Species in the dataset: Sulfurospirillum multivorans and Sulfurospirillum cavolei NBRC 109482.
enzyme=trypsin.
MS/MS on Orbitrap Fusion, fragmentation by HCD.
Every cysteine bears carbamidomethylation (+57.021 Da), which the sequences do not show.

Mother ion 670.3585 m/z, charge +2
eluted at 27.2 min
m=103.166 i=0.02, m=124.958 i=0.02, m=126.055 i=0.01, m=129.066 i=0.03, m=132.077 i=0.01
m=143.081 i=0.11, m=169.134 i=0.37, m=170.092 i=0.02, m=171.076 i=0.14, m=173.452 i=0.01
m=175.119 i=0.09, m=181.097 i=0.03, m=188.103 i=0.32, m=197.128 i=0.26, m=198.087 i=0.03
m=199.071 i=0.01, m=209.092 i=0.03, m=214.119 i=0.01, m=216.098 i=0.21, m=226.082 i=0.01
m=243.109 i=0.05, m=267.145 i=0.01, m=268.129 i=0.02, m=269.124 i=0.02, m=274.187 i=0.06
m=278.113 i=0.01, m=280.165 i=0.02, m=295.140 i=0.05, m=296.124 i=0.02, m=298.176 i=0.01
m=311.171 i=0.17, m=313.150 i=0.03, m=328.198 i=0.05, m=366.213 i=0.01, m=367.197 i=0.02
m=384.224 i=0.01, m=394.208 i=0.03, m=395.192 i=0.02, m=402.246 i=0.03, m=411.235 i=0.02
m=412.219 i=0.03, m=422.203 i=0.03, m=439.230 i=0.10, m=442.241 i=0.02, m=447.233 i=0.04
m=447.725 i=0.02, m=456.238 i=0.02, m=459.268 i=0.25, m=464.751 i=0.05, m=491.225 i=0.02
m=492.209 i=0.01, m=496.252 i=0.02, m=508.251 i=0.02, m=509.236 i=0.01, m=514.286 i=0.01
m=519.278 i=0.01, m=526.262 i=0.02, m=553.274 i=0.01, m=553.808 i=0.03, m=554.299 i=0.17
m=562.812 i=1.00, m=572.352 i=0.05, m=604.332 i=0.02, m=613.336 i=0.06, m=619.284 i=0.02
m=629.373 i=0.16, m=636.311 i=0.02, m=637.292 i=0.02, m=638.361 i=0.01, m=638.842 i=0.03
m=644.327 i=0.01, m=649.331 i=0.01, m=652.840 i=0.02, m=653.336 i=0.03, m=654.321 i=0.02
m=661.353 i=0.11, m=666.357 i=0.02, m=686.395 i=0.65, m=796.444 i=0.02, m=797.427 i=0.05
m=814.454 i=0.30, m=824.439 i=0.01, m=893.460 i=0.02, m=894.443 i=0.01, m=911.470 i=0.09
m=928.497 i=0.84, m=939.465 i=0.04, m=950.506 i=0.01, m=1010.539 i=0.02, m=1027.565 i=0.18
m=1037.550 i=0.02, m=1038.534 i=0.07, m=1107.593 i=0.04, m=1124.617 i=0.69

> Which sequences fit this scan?
NTPVNQGGIGQVR
ID confidence: 99%

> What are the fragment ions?
PV-28 internal = 169.13, y1 = 175.12, a2 = 188.10, PV internal = 197.13, b2-18 = 198.09, b2-17 = 199.07, VN internal = 214.12, b2 = 216.10, NQ internal = 243.11, y2 = 274.19, TPV-18 internal = 280.17, b3-18 = 295.14, b3-17 = 296.12, TPV internal = 298.18, PVN internal = 311.17, b3 = 313.15, a4 = 384.22, b4-18 = 394.21, b4-17 = 395.19, y3 = 402.25, b4 = 412.22, PVNQ internal = 439.23, y4-17 = 442.24, y9-17(2+) = 456.24, y4 = 459.27, y9(2+) = 464.75, PVNQG internal = 496.25, b5-18 = 508.25, b5-17 = 509.24, y10(2+) = 514.29, b5 = 526.26, PVNQGG internal = 553.27, y11-17(2+) = 554.30, y11(2+) = 562.81, y5 = 572.35, y12-18(2+) = 604.33, y12(2+) = 613.34, y6 = 629.37, b6-18 = 636.31, b6-17 = 637.29, b6 = 654.32, prec-18(2+) = 661.35, y7 = 686.40, y8-17 = 797.43, y8 = 814.45, y9-17 = 911.47, y9 = 928.50, y10-17 = 1010.54, y10 = 1027.57, y11-17 = 1107.59, y11 = 1124.62

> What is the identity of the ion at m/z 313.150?
The peak at m/z 313.150 belongs to b3, i.e. the first 3 residues (NTP), charge 1+.

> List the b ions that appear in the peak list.
b2, b3, b4, b5 and b6.